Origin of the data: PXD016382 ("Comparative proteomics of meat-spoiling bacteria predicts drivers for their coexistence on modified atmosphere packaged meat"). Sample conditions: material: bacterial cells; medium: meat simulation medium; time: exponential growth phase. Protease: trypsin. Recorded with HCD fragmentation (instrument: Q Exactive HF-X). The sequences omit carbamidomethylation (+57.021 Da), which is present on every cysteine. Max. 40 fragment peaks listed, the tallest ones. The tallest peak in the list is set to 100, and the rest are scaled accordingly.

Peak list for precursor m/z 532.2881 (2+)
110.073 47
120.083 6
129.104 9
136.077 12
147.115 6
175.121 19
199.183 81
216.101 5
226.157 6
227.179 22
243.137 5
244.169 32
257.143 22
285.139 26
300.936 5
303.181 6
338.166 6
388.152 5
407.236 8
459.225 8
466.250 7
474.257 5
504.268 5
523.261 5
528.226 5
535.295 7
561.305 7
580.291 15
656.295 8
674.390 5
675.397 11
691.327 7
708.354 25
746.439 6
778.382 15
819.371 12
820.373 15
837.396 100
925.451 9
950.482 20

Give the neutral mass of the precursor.
1062.562 Da, i.e. (m/z − 1.00728) × 2.

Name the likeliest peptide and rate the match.
IIEQNYQR (almost certain, 99%)

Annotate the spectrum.
Y immonium (136.077), y1+ (175.121), a2+ (199.183), b2+ (227.179), internal-IE (243.137), y2+ (303.181), y3+ (466.250), y4+ (580.291), y5-NH3+ (691.327), y5+ (708.354), y6-NH3+ (820.373), y6+ (837.396), y7+ (950.482)

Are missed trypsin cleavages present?
The peptide contains none.